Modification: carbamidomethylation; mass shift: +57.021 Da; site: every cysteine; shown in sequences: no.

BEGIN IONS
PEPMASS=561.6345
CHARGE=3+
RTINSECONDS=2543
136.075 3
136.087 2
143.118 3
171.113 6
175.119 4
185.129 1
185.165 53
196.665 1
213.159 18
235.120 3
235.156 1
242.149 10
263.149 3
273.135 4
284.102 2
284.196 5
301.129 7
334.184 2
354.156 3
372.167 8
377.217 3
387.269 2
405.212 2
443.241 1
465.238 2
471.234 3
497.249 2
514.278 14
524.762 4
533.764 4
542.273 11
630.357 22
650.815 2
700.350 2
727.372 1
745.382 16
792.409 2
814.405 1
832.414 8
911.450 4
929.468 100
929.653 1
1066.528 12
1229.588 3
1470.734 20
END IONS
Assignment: VIAVAYHPSN[Deamidated]NELVR
Confidence in the match: 98%
Precursor mass error: +1.7 ppm
Bonds covered: 12 of 14
Protein match: 40S ribosomal protein S8 (SMACR_06264, A0A8S8ZEW7)
Protein's organism: Sordaria macrospora
Observed mass: 1681.882 Da
Annotation:
Imm-Y 136.075
internal AV-CO 143.118
internal AV 171.113
y1 175.119
internal IA 185.129
a2 185.165
b2 213.159
internal HP 235.120
internal AVA 242.149
internal YH-CO 273.135
b3 284.196
internal YH 301.129
internal AYH 372.167
y3 387.269
internal AVAY 405.212
y8++ 465.238
internal VAYH 471.234
y9-H2O++ 524.762
y9++ 533.764
y5 630.357
y11++ 650.815
y12++ 700.350
y6-H2O 727.372
y6 745.382
y14++ 792.409
y7-H2O 814.405
y7 832.414
y8-H2O 911.450
y8 929.468
y9 1066.528
y10 1229.588
y13 1470.734

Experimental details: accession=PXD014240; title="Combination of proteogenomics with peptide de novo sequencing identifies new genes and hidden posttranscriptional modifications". Sample source (organism): Sordaria macrospora. Sample conditions: strain: R19027 (wild type); genotype: wild type; genome: PRJNA391581; material: mycelium; time: 7 days; medium: BMM liquid medium; method: trypsin digestion, pH 8. enzyme=trypsin.